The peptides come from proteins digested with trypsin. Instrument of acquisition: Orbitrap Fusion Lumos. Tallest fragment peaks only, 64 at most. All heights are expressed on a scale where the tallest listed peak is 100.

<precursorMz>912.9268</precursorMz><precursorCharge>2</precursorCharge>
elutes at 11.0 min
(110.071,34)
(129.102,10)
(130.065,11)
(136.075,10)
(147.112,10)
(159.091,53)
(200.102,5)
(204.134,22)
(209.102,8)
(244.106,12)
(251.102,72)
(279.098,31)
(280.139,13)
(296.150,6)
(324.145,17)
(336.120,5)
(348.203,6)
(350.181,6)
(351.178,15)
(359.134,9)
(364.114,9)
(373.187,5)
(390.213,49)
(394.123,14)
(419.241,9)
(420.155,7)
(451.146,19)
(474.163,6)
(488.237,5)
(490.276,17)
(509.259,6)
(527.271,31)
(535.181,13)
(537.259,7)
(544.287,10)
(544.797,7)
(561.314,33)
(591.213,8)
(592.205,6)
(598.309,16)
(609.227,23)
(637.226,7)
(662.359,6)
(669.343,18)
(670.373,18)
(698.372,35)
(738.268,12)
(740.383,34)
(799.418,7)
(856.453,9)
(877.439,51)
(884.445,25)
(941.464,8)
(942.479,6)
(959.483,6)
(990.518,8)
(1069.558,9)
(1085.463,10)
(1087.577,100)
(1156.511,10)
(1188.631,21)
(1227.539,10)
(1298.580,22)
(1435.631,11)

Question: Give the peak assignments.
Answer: immonium H = 110.071, y1-H2O = 129.102, immonium Y = 136.075, y1 = 147.112, immonium W = 159.091, y2 = 204.134, int(HA) = 209.102, int(GW) = 244.106, a2 = 251.102, b2 = 279.098, int(HAA) = 280.139, int(HW-CO) = 296.150, int(HW) = 324.145, int(YDG) = 336.120, int(PLH) = 348.203, int(HAAA) = 351.178, int(DGW) = 359.134, y3-NH3 = 373.187, y3 = 390.213, b3 = 394.123, int(PLHA) = 419.241, b4 = 451.146, int(PLHAA) = 490.276, y4-H2O = 509.259, y4 = 527.271, y10 2+ = 544.287, int(PLHAAA) = 561.314, y5 = 598.309, a5 = 609.227, b5 = 637.226, y6 = 669.343, b6 = 738.268, y7 = 740.383, y8 = 877.439, y9 = 990.518, b9 = 1085.463, y10 = 1087.577, b10 = 1156.511, y11 = 1188.631, b11 = 1227.539, b12 = 1298.580, b13 = 1435.631

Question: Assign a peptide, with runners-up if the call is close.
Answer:
  DYDGWTPLHAAAHWGK | confident, 99%

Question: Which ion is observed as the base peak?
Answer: m/z 1087.577 represents y10, namely the last 10 residues (PLHAAAHWGK), charge 1+.

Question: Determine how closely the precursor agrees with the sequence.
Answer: The computed m/z is 912.9263; the error is therefore +0.6 ppm.

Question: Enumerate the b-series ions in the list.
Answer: b2, b3, b4, b5, b6, b9, b10, b11, b12 and b13.